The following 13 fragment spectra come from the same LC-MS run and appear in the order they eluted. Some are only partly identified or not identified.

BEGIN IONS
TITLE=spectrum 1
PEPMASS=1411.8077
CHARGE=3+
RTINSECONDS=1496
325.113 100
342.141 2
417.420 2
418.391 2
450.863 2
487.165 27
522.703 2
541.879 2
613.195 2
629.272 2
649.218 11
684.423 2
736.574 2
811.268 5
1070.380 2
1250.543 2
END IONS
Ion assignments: none made
Leading candidate: no peptide assigned
Measured neutral mass: 4232.401 Da

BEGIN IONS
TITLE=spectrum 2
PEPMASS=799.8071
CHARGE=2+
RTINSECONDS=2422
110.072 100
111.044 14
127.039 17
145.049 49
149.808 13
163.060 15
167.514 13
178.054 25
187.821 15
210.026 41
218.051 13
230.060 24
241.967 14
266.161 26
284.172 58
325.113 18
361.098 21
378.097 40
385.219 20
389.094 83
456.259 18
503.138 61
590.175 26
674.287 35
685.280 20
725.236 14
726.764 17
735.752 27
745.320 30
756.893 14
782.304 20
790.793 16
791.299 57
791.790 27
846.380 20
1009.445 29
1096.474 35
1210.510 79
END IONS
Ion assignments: none made
Leading candidate: unassigned
Measured neutral mass: 1597.600 Da

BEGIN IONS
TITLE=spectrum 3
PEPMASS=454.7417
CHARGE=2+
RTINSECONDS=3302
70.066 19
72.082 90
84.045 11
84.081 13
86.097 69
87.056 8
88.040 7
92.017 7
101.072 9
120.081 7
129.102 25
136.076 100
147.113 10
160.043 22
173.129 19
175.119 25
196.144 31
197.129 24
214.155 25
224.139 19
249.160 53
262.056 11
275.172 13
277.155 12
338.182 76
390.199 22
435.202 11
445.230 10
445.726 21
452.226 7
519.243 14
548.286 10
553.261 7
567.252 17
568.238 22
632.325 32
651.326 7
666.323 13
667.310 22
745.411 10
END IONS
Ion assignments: none made
Leading candidate: unknown
Measured neutral mass: 907.469 Da

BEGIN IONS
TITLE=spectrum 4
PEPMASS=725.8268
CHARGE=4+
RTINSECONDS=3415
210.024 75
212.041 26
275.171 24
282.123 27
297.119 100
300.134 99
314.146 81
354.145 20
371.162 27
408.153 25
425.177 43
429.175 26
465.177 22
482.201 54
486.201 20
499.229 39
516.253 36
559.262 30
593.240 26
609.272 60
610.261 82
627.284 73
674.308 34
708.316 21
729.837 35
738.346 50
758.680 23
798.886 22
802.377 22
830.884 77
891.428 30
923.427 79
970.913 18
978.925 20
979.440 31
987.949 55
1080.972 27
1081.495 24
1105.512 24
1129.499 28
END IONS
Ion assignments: none made
Leading candidate: not identified
Measured neutral mass: 2899.278 Da

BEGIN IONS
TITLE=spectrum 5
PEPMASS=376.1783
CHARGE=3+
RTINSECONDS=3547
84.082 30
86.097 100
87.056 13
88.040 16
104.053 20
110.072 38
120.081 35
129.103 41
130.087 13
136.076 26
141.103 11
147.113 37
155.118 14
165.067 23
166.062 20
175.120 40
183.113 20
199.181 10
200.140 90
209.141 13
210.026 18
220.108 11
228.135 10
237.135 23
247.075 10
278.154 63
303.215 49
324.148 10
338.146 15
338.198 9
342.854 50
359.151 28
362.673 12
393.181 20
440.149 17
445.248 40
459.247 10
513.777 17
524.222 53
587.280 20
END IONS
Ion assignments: y1 +K (147.11), y1-18 (129.10), y1-17 (130.09), K-17 immonium (84.08)
Leading candidate: SSSATSSTAAEK
How sure: 0.60
Measured neutral mass: 1125.513 Da

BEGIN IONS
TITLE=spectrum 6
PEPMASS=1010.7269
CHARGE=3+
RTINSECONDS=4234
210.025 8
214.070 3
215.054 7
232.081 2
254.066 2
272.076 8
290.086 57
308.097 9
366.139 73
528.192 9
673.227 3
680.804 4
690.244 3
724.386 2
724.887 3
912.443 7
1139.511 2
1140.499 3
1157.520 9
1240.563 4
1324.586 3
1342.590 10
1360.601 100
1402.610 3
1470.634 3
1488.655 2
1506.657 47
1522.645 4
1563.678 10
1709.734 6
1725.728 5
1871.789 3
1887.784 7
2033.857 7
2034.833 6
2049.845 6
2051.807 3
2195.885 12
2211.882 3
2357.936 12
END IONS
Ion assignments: none made
Leading candidate: no reliable match
Measured neutral mass: 3029.159 Da

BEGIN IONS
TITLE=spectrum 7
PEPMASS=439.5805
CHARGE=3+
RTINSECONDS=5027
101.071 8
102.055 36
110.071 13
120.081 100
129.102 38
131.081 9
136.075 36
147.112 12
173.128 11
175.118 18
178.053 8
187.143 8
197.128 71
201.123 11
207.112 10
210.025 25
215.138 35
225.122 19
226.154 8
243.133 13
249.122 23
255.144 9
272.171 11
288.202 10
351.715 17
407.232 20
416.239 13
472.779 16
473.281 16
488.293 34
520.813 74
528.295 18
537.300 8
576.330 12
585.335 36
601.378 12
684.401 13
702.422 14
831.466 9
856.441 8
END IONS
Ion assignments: y1 +R (175.12), y4 +GKQ (488.29), y5 +L (601.38), y6 +T (702.42), y6^2 (351.72), y7 +E (831.47), y7^2 (416.24), y8^2 +L (472.78), y9^2 +E (537.30), b2 +EL (243.13), y7-18^2 (407.23), y9-18^2 (528.30), b2-18 (225.12), a1 (102.06), a2 (215.14), Q immonium (101.07), y8^2 13C (473.28)
Leading candidate: ELELETLGKQR at M+1
How sure: 0.90
Modified residues: none
Measured neutral mass: 1315.720 Da (M+1 peak)
Order not shown by the fragments: E1-L2, G8-Q10

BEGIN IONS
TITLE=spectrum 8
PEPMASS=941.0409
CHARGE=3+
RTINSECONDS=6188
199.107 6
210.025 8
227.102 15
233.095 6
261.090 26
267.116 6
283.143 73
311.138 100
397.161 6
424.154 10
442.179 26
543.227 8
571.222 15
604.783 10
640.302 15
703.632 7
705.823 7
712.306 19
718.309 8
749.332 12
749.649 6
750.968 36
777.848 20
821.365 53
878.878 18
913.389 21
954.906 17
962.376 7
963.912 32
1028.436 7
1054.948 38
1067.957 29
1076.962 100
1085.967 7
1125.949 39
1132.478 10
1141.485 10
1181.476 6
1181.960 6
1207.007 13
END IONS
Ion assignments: none made
Leading candidate: unknown
Measured neutral mass: 2820.101 Da

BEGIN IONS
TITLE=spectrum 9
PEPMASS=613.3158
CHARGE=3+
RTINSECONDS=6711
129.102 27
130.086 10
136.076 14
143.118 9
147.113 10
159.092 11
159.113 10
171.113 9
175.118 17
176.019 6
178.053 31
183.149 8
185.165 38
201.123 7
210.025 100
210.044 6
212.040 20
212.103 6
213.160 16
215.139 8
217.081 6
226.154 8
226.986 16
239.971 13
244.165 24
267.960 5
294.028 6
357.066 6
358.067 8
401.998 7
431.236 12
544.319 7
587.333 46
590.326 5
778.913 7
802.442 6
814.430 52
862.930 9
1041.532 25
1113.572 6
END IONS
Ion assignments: y1 +K (147.11), y2 +P (244.17), y5 +FAQ (590.33), y9 (1113.57), y15^2 (862.93), b2 +LG (171.11), y1-18 (129.10), y1-17 (130.09), y2-18 (226.15), a2 (143.12), W immonium (159.09)
Leading candidate: LGTTQSHHSLWFAQPK
How sure: 0.90
Modified residues: none
Precursor mass error: -0.8 ppm
Protein: Small ribosomal subunit protein uS3c (rps3, P56798)
Organism: Arabidopsis thaliana
Measured neutral mass: 1836.926 Da
Order not shown by the fragments: T3-H7, H8-W11, F12-Q14

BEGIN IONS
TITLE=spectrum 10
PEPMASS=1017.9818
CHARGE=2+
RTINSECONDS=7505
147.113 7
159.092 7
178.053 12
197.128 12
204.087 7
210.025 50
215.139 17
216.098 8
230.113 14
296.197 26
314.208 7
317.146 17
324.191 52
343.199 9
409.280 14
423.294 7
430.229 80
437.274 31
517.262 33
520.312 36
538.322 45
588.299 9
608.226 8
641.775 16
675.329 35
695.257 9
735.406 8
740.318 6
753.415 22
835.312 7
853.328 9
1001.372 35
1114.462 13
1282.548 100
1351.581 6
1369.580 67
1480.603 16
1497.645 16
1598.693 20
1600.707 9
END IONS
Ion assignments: none made
Leading candidate: not identified
Measured neutral mass: 2033.949 Da

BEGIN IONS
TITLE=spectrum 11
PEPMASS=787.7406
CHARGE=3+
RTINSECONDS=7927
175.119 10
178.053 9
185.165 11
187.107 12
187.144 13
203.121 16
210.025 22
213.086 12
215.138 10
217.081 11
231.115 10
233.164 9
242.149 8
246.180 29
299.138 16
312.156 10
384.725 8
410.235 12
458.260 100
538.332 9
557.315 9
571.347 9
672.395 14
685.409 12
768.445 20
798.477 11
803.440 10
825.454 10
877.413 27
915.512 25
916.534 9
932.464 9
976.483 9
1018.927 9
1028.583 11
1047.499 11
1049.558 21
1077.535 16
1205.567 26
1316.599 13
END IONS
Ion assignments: none made
Leading candidate: none found
Measured neutral mass: 2360.200 Da

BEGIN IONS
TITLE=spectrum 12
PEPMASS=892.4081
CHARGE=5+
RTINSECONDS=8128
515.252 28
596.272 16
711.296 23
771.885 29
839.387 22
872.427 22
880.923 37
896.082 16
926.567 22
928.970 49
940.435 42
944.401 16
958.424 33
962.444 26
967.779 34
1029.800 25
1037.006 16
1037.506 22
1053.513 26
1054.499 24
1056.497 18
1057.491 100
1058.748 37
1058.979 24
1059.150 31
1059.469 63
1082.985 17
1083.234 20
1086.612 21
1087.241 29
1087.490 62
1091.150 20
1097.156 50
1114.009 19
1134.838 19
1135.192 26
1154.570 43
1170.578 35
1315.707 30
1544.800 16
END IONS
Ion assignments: none made
Leading candidate: no peptide assigned
Measured neutral mass: 4457.004 Da

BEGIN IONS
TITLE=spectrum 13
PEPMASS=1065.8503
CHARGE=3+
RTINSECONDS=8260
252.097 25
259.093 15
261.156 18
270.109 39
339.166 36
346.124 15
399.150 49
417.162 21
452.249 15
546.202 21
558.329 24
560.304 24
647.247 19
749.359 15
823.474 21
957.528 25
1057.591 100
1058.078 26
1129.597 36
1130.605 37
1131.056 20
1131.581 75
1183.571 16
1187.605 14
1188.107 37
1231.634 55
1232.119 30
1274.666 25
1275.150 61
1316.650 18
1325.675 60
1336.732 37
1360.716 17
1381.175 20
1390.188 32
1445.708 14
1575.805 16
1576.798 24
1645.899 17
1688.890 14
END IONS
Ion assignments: none made
Leading candidate: unknown
Measured neutral mass: 3194.529 Da

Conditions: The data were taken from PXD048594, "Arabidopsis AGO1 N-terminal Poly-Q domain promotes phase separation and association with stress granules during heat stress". Origin (species): Arabidopsis thaliana. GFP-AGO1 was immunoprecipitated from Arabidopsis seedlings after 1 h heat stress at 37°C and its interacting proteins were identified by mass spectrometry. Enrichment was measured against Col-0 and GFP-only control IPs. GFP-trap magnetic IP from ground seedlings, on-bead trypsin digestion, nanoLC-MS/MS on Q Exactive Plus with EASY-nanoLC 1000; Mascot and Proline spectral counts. Sample conditions: material: seedlings, GFP immunoprecipitate. Proteolytic enzyme: trypsin. The instrument was Q Exactive Plus.